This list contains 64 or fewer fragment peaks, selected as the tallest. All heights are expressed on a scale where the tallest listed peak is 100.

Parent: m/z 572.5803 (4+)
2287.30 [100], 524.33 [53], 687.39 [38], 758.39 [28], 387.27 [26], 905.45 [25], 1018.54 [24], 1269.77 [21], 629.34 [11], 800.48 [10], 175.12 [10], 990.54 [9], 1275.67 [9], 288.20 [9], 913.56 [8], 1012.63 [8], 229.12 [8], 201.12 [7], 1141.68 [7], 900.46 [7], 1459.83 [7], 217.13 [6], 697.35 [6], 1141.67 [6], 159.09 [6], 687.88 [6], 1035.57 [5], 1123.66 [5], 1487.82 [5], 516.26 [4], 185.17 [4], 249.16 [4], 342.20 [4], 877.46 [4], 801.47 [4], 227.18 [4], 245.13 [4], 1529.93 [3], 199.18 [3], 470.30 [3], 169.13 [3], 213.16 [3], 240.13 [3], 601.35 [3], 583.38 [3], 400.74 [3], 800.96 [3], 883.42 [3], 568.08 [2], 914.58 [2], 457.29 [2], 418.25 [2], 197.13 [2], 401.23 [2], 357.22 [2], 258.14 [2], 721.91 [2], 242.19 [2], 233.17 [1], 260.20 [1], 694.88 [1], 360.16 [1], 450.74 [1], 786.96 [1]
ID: LMRDIEFLKEVLLYHVIR (very high)
PTMs: none; Formula: C107H175N27O26S; Calculated monoisotopic mass: 2286.2922 Da; Precursor mass error: -0.1 ppm; Bond coverage: 16 of 17; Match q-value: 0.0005; From protein: FAS1 domain-containing protein (NEMVEDRAFT_v1g170371, A7SGF7); Order not shown by the fragments: L1-M2
Fragment annotation: y1 +R (175.12), y2 +I (288.20), y3 +V (387.27), y4 +H (524.33), y5 +Y (687.39), y6 +L (800.48), y6^2 (400.74), y7 +L (913.56), y7^2 (457.29), y8 +V (1012.63), y9 +E (1141.68), y10 +K (1269.77), y12 +FL (1529.93), b2 +LM (245.13), b3 +R (401.23), b3^2 (201.12), b4 +D (516.26), b5 +I (629.34), b6 +E (758.39), b7 +F (905.45), b8 +L (1018.54), b10 +KE (1275.67), b11^2 +V (687.88), b12 +L (1487.82), b13^2 +L (800.96), y9-H2O (1123.66), a2 (217.13), a5 (601.35), a7 (877.46), a8 (990.54), a12 (1459.83), prec-H2O^4 (568.08), prec (2287.30), VL-CO internal (185.17), LL-CO internal (199.18), VL internal (213.16), LL internal (227.18), DI internal (229.12), KE-H2O internal (240.13), LK internal (242.19), KE internal (258.14), EVL internal (342.20), KEV internal (357.22), LKEV internal (470.30)

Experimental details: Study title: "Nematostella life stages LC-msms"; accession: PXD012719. Taxonomy: Nematostella vectensis. The peptides come from proteins digested with trypsin. Instrument used: Q Exactive. The peak lists were processed by MaxQuant, which moves fragments of known charge to their 1+ m/z.